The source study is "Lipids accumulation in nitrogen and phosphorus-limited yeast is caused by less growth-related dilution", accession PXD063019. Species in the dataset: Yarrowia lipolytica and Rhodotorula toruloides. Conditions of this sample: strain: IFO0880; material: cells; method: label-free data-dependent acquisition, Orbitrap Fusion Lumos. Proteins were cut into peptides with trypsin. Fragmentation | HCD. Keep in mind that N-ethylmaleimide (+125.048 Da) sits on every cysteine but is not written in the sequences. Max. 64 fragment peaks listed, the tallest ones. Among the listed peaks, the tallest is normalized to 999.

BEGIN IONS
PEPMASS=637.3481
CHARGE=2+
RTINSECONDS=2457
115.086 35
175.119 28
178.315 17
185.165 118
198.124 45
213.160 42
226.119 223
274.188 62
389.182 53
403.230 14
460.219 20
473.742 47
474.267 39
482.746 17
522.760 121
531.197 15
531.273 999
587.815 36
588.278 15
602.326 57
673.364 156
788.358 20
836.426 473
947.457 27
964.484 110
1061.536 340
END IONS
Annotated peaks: y1 175.119 | y2 274.188 | y3 403.230 | y4 474.267 | y5 602.326 | y6 673.364 | y7 836.426 | y8 964.484 | y8 2+ 482.746 | y9 1061.536 | y9 2+ 531.273 | y10 2+ 587.815 | b2 213.160 | y8-NH3 947.457 | y8-H2O 2+ 473.742 | y9-NH3 2+ 522.760 | a2 185.165 | int PQ-CO 198.124 | int PQ 226.119 | int PQY 389.182 | int PQYA 460.219 | int PQYAQ 588.278
Call: VLPQYAQAEVR - confident
Molecular formula: C57H92N16O17
Intensity explained: 97%
Bond coverage: 10 of 10
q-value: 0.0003
Neutral mass: 1272.682 Da
Residues whose order the peaks leave open: none